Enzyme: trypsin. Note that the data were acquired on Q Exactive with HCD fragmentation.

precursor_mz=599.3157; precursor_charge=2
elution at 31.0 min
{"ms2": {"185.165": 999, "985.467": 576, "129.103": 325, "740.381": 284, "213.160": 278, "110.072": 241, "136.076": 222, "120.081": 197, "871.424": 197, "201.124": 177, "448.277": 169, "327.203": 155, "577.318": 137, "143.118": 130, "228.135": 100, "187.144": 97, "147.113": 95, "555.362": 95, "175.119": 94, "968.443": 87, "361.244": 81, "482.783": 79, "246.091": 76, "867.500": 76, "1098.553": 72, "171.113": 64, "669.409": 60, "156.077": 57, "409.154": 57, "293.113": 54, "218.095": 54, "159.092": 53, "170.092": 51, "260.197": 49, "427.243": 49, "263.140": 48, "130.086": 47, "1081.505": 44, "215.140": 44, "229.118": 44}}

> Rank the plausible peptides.
VINMYESTLK
Assignment confidence: near certain, 99%

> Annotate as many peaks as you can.
y1 (147.113), y2 (260.197), y3 (361.244), y4 (448.277), y5 (577.318), y6 (740.381), y7 (871.424), y8 (985.467), y9 (1098.553), b2 (213.160), b3 (327.203), y1-H2O (129.103), y1-NH3 (130.086), y8-NH3 (968.443), a2 (185.165), TL-CO internal (187.144), TL internal (215.140), NM-CO internal (218.095), IN internal (228.135), NM internal (246.091), YE internal (293.113), NMY internal (409.154), imm Y (136.076)